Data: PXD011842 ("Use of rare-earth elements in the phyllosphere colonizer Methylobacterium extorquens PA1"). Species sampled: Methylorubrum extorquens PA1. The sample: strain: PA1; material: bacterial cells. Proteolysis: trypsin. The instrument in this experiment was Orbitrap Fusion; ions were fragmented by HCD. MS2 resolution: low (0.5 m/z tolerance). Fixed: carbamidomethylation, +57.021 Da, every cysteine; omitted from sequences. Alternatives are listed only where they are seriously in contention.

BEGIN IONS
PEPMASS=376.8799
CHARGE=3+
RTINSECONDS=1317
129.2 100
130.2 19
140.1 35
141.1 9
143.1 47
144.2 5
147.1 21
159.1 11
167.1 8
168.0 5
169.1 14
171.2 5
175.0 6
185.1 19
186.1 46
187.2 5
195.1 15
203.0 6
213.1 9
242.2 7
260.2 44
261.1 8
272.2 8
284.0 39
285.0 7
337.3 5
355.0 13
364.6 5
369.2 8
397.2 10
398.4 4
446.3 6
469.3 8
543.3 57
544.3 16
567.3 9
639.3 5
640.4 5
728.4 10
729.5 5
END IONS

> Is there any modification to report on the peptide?
No, nothing to report.

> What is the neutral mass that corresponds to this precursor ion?
1127.618 Da, calculated as (m/z − 1.00728) × 3.

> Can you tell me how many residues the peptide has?
It has 11 residues.

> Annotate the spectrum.
y1 at 147.1, y2 at 260.2, y4 at 446.3, y5 at 543.3, y5++ at 272.2, y7 at 728.4, y1-H2O at 129.2, y2-H2O at 242.2, b2-H2O at 213.1, a2 at 203.0, y5 iso1 at 544.3, y7 iso1 at 729.5

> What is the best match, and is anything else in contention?
ETGIGKPADLK
P(correct): 99%

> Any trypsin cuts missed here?
There are none.